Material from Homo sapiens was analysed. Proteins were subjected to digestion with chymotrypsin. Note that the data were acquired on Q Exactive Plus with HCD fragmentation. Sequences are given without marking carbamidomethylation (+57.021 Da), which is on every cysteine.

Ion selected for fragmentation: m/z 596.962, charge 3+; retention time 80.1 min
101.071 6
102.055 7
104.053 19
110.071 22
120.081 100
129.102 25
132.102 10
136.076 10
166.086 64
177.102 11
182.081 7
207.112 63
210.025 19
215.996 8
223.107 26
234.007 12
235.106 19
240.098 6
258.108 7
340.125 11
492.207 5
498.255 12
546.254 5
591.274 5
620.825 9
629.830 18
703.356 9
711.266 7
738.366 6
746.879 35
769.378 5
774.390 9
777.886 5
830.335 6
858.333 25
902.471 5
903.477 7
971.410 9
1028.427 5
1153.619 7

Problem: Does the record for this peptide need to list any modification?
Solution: None to report.

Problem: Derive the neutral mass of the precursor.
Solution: The calculation (m/z − 1.00728) × 3 returns 1787.864 Da.

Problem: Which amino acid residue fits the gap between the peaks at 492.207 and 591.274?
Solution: The spacing comes out at 99.067. That corresponds to valine (V), residue mass 99.068.

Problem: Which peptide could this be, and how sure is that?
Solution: SFEQVKAIHIHSDMF
P(correct): 99%

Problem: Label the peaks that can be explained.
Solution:
  101.071 imm Q
  102.055 imm E
  104.053 imm M
  110.071 imm H
  120.081 imm F
  166.086 y1
  207.112 a2
  235.106 b2
  240.098 int(EQ-H2O)
  258.108 int(EQ)
  340.125 int(HSD)
  492.207 b4
  591.274 b5
  738.366 b13-NH3++
  746.879 b13++
  769.378 y13-NH3++
  777.886 y13++
  903.477 b8
  1153.619 b10

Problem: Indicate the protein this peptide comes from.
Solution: Long-chain-fatty-acid--CoA ligase 6 (ACSL6, Q9UKU0), residues 649 to 663.